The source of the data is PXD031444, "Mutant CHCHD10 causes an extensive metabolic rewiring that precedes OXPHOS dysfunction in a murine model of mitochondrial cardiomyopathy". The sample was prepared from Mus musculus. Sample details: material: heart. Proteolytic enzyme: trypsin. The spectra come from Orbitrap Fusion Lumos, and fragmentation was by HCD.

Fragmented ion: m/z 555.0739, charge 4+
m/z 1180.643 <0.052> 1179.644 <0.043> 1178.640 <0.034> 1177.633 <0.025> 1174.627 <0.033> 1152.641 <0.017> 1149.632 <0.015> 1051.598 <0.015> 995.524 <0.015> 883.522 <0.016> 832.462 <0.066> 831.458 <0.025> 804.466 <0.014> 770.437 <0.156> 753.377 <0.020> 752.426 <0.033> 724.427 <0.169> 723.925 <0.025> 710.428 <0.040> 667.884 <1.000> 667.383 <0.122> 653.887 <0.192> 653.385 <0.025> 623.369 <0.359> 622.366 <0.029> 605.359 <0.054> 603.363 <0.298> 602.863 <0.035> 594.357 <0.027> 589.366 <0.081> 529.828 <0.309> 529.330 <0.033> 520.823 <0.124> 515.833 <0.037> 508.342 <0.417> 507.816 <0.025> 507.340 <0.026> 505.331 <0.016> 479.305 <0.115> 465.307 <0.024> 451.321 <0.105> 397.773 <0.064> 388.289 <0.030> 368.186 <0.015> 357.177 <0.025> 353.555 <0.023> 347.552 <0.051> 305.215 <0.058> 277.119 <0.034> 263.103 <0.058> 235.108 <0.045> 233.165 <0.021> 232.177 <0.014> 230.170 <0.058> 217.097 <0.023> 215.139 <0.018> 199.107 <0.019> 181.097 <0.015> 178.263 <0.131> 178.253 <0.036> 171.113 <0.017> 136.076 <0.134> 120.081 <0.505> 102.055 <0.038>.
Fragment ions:
102.055  immonium E
120.081  immonium F
136.076  immonium Y
235.108  int FD-28
263.103  int FD
277.119  int FE
305.215  cleaved tag
397.773  b2(2+)
451.321  y1
479.305  b3(2+)
508.342  y2
520.823  b4-18(2+)
529.828  b4(2+)
594.357  b5-18(2+)
603.363  b5(2+)
605.359  y3-18
623.369  y3
667.884  b6(2+)
724.427  b7(2+)
752.426  y4-18
770.437  y4
883.522  y5
Sequences that fit:
- [+304.2071]-GK[+304.2071]YTFEIFDGK[+304.2071], firm, 99%
Chemical formula: C86[13C]21H164N16[15N]6O27
Calculated mass: 2216.2663 Da
Precursor error: +0.1 ppm
Matched intensity: 72%
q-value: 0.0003
Protein match: Myomesin 2 (Myom2, Q14BI5)
Residues: 1299-1309
Organism: Mus musculus
Order not shown by the fragments: G1-K2